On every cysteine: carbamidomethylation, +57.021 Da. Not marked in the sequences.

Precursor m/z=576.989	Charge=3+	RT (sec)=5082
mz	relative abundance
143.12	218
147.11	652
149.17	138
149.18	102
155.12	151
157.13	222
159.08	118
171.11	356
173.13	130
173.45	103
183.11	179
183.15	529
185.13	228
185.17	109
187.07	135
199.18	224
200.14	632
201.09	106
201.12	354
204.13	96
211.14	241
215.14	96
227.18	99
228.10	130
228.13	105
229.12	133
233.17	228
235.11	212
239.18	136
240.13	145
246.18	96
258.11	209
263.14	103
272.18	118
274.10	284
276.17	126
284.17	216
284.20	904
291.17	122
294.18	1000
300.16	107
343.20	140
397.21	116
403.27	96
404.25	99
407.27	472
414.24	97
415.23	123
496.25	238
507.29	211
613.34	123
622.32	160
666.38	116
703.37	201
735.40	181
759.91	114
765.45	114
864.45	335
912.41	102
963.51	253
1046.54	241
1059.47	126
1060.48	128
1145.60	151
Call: IPLGEQKVELDFNVK, secure
Mods: none; Explained intensity: 25%; Bonds covered: 9 of 14; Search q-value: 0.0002; Taxon: Fusobacterium nucleatum; Residues whose order the peaks leave open: I1-P2, G4-K7, F12-N13
What each peak is: 147.11 is y1 | 183.15 is a2 | 864.45 is y7 | 963.51 is y8 | 211.14 is b2 | 507.29 is y4 | 703.37 is y12^2 | 735.40 is y6 | 622.32 is y5 | 343.20 is y3-17 | 397.21 is int(PLGE) | 759.91 is y13^2 | 300.16 is int(LGE) | 246.18 is y2

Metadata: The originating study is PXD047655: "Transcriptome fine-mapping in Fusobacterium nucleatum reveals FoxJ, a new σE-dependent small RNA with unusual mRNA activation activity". The analysed material came from Fusobacterium nucleatum subsp. nucleatum ATCC 23726. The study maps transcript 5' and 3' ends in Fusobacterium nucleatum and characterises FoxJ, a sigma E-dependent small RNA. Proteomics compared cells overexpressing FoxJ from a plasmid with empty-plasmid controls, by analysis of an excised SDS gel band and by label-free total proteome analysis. Sample conditions: strain: ATCC 23726; material: cells; genome: NZ_CP028109.1. Proteolysis: trypsin. Instrument: Orbitrap Fusion (fragmentation by HCD).